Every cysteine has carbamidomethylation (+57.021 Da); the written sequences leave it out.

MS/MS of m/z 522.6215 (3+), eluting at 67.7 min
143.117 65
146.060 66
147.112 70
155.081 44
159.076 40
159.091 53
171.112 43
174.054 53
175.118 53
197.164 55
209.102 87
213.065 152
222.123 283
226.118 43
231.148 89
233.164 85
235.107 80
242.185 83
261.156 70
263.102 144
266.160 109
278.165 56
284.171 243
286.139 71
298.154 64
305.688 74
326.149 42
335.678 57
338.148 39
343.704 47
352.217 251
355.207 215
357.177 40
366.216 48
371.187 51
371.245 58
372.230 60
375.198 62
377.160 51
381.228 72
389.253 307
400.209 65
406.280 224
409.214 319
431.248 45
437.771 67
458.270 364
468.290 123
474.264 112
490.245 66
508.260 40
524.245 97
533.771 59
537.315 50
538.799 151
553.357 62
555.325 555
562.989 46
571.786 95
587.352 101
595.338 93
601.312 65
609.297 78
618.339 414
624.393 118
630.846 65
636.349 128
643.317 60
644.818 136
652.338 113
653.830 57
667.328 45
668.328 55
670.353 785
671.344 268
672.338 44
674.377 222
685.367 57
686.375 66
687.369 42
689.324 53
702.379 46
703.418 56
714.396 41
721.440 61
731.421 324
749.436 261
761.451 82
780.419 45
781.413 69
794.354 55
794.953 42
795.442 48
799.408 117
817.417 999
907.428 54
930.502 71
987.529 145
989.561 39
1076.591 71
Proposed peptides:
- KLFW[+3.9949]GIFDSLAHK - 90%
PTMs: oxidation to kynurenine on W4
Molecular formula: C76H112N18O18
Calculated mass: 1564.8402 Da
Backbone bonds with an ion: 11 of 12
Observed mass: 1564.843 Da
Residues the ladder does not order: K1-L2
Fragment ions:
* 143.117 = internal GI-CO
* 147.112 = y1
* 159.091 = imm W
* 171.112 = internal GI
* 209.102 = internal AH
* 233.164 = internal LF-CO
* 235.107 = internal FD-CO
* 242.185 = b2
* 261.156 = internal LF
* 263.102 = internal FD
* 266.160 = y2-H2O
* 278.165 = y5++
* 284.171 = y2
* 335.678 = y6++
* 338.148 = internal FW[+3.9949]
* 355.207 = y3
* 366.216 = b6-H2O++
* 371.245 = b3-H2O
* 372.230 = b3-NH3
* 389.253 = b3
* 400.209 = y7-H2O++
* 409.214 = y7++
* 468.290 = y4
* 537.315 = y5-H2O
* 555.325 = y5
* 618.339 = b5-H2O
* 636.349 = b5
* 652.338 = y6-H2O
* 653.830 = y11-H2O++
* 670.353 = y6
* 721.440 = a6
* 731.421 = b6-H2O
* 749.436 = b6
* 799.408 = y7-H2O
* 817.417 = y7
* 930.502 = y8
* 987.529 = y9

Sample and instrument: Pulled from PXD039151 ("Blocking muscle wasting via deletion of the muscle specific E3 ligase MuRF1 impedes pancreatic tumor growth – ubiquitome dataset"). Sample organism: Mus musculus. Conditions of this sample: material: tibialis anterior muscle (pooled); extract: diGly (K-ε-GG) ubiquitin remnant peptide enrichment. Digestion: trypsin. Acquired on Orbitrap Fusion Lumos with HCD.